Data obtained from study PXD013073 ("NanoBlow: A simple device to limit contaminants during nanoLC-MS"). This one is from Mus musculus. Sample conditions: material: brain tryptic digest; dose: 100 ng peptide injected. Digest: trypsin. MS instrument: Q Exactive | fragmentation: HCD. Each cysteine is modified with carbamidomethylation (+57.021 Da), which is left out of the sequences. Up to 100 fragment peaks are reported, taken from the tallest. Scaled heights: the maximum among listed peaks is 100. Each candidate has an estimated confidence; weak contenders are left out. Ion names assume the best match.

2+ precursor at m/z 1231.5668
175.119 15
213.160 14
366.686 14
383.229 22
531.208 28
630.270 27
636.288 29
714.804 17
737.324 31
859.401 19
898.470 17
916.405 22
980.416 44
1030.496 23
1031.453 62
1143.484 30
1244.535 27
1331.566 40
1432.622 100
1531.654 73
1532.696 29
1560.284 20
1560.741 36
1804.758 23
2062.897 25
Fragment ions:
y1: 175.119
y5: 636.288
y6: 737.324
y8: 980.416
y9: 1143.484
y10: 1244.535
y11: 1331.566
y12: 1432.622
y13: 1531.654
y17++: 1031.453
b2: 213.160
b9: 1030.496
y7-CH4SO: 859.401
b4-H2O: 383.229
int PCCI: 531.208
int PCCIV: 630.270
Proposed peptide: LVTSPCCIVTSTYGWTANM[Oxidation]ER
Probability: 99%
Alternatives: none
Modified residues: oxidation on M19
Monoisotopic mass: 2461.1076 Da
Precursor error: +4.6 ppm
Bonds covered: 11 of 20
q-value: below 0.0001
Neutral mass: 2461.119 Da
Order not shown by the fragments: L1-V2, T3-S4, P5-I8, G14-W15, A17-E20